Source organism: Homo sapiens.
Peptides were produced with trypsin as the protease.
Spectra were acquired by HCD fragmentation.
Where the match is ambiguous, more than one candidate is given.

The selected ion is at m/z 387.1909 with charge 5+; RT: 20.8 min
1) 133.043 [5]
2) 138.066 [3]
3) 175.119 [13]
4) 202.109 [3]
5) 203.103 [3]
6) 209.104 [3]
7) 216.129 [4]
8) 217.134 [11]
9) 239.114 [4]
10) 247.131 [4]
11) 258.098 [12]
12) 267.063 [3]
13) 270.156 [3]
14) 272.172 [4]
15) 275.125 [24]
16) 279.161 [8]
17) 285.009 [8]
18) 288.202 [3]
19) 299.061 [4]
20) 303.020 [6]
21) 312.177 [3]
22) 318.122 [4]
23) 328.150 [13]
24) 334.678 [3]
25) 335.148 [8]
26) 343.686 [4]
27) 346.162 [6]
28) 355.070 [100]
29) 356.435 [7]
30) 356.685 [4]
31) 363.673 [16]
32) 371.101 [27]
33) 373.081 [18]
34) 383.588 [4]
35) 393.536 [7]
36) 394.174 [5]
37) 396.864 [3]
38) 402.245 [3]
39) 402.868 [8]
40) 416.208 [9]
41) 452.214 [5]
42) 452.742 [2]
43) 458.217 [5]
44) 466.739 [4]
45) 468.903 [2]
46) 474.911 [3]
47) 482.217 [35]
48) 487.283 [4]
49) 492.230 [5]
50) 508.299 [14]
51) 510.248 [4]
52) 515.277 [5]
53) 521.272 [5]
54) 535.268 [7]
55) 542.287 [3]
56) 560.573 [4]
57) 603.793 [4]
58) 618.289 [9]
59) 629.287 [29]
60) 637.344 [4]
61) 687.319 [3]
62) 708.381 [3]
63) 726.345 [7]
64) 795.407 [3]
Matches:
1. HHALTHTDRHPFFC[Carbamidomethyl]R [almost certain, 99%]
Mods: carbamidomethylation on C14
Explained intensity: 39%
Bond coverage: 11 of 14
Taxon: Homo sapiens
Observed mass: 1930.918 Da
Residues whose order the peaks leave open: L4-T5, T7-D8
Marked peaks:
133.043  Imm-C(cam)
138.066  b2++
175.119  y1
247.131  a2
275.125  b2
318.122  y2-NH3
328.150  b3-H2O
335.148  y2
346.162  b3
363.673  y5++
383.588  prec-H2O^5
402.868  b10+++
458.217  y10+++
482.217  y3
510.248  y7++
535.268  b9++
542.287  b5-H2O
603.793  b10++
618.289  y9++
629.287  y4
726.345  y5